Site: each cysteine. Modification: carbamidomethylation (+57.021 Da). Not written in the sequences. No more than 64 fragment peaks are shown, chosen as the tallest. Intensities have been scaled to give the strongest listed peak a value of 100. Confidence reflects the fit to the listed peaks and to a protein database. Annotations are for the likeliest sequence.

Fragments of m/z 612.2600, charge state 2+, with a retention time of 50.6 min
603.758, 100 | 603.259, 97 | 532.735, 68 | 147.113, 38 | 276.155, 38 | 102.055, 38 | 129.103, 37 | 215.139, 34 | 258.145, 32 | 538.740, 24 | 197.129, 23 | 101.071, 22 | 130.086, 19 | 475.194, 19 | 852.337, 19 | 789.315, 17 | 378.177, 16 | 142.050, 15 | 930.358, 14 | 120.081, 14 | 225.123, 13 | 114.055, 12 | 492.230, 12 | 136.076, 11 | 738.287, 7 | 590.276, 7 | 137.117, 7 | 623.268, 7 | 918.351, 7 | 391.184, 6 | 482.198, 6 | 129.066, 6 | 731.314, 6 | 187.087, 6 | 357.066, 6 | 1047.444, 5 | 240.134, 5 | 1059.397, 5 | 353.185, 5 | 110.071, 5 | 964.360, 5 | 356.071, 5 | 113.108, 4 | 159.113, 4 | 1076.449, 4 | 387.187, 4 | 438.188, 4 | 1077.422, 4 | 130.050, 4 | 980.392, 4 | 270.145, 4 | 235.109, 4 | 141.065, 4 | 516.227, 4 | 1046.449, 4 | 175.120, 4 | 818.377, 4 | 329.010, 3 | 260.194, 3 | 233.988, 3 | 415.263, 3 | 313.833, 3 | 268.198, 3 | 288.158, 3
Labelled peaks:
mz,ion
147.113,y_1 +K
276.155,y_2 +E
391.184,y_3 +D
492.230,y_4 +T
623.268,y_5 +M
738.287,y_6 +D
852.337,y_7 +N
1077.422,b_9
129.103,y_1-18
130.086,y_1-17
258.145,y_2-18
475.194,y_4-17
964.360,y_8-17
482.198,y_8-18^2
1076.449,y_9-18
538.740,y_9-18^2
225.123,b_2-18
930.358,b_8-18
1059.397,b_9-18
102.055,a_1
215.139,a_2
603.259,prec-18^2
603.758,prec-18^2 iso1
Best match: ELQ[Deamidated]NDMTDEK (likely); ELQN[Deamidated]DMTDEK (long shot); ELQNDMTDEK selected as M+1 (long shot)
Species: Homo sapiens

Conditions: The sample was sourced from Homo sapiens. Experimental condition: material: formalin-fixed paraffin-embedded tumor tissue; clinical group: diffuse large B-cell lymphoma; mixed: patient tumor and super-SILAC cell line standard; extract: tryptic peptides, strong anion exchange fractionation. The digesting enzyme was trypsin. Fragmentation was carried out by HCD.